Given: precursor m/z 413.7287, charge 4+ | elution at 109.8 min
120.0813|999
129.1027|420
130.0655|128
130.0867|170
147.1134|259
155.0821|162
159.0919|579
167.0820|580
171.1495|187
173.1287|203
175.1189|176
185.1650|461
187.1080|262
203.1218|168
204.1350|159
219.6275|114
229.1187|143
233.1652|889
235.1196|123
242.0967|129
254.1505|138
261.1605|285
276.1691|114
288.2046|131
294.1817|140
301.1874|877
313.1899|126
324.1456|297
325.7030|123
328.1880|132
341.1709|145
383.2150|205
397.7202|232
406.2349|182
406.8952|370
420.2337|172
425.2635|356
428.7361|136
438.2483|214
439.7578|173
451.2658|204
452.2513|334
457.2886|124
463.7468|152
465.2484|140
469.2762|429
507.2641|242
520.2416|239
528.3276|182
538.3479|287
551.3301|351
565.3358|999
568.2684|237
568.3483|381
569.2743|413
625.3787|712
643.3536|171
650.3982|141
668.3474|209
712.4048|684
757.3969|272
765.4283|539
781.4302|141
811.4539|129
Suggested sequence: KPGVSVASDWSIHLR
How sure: 99%
Alternative assignments: none close
Modified residues: none | Formula: C74H118N22O21 | Mass error: +0.9 ppm | Neutral mass: 1650.886 Da
Matched peaks: y5 (625.3787); Imm-W (159.0919); b5 (469.2762); b6 (568.3483); y3 (425.2635); b5-NH3 (452.2513); y4 (538.3479); y4-NH3^2 (261.1605); y8^2 (507.2641); y6-NH3^2 (397.7202); b5-H2O (451.2658); y6^2 (406.2349); y1 (175.1189); y7^2 (463.7468); internal PGV (254.1505); y2 (288.2046); y6 (811.4539); y5^2 (313.1899)
Probably co-isolated: QMVIDVLHPGK (3+), giving y1 (147.1134); y2 (204.1350); y3 (301.1874); y4 (438.2483); y5 (551.3301); y6 (650.3982); y7 (765.4283)

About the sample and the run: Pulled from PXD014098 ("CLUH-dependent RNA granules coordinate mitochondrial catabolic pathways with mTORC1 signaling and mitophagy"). Organism: Mus musculus. Recorded for this sample: material: primary hepatocytes; genotype: liver-specific Cluh knockout. Digestion of the proteins employed trypsin. Note that the data were acquired on Q Exactive with HCD fragmentation.